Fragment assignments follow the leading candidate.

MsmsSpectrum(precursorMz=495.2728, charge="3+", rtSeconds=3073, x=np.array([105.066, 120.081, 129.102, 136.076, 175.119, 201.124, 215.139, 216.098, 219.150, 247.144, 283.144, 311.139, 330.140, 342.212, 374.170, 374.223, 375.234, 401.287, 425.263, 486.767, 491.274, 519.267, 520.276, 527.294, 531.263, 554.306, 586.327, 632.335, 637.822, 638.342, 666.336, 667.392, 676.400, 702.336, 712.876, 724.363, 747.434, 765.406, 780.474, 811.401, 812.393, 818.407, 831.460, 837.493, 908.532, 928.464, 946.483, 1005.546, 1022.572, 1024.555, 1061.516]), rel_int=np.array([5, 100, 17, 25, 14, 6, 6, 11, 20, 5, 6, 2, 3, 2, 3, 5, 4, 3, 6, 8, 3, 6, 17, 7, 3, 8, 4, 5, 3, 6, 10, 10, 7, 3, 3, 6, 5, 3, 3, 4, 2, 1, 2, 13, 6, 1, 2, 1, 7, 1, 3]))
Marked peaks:
175.119	y1
425.263	y3
554.306	y4
667.392	y5
780.474	y6
837.493	y7
908.532	y8
1022.572	y9
247.144	b2
1005.546	y9-NH3
219.150	a2
216.098	SQ internal
330.140	SQN internal
120.081	imm. F
Best hit: VFSQNAGLLEHLR
Confidence in the match: 0.99
Other contenders: none
Mass error: +1.5 ppm | Explained intensity: 51% | Bonds covered: 9 of 12 | Source protein: Zinc finger and SCAN domain-containing protein 26 (Zscan26, Q5RJ54) | Residues: 306-318 | Organism: Mus musculus | Precursor neutral mass: 1482.797 Da

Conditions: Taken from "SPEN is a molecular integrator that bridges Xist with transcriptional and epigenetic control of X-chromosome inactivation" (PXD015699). Biological source: Mus musculus. Conditions of this sample: material: nuclear extract; extract: GFP-trap immunoprecipitate. Protease used: trypsin. The spectra come from Q Exactive HF-X, and fragmentation was by HCD.